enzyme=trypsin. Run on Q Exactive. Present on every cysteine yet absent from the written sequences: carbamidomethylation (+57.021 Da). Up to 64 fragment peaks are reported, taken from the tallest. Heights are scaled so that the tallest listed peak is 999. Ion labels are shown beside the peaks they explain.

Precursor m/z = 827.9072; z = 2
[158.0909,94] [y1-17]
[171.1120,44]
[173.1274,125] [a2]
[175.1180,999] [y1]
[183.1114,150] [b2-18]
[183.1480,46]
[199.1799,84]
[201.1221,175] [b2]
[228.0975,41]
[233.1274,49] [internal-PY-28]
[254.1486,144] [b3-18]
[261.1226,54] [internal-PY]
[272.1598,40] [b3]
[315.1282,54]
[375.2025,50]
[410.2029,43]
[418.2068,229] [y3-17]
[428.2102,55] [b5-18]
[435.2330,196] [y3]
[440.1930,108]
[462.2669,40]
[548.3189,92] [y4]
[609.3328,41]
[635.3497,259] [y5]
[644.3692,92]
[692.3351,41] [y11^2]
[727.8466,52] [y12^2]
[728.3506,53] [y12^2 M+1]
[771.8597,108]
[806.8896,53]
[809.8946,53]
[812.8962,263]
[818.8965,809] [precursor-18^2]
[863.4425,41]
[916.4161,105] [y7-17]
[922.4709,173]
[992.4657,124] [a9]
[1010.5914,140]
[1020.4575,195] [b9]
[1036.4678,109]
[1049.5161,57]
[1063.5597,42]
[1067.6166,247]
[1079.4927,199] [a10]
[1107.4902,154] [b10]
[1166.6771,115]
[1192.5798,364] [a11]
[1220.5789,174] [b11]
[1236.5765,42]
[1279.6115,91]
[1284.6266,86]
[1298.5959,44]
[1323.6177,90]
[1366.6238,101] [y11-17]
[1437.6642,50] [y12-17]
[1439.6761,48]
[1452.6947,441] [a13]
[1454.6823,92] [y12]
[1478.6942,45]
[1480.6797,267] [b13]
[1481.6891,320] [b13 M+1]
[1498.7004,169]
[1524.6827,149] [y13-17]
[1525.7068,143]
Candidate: ISASSIYFESLPYR and a sodium ion in place of a proton (+21.982 Da), position not fixed by the fragments (0.40)
Neutral mass: 1653.800 Da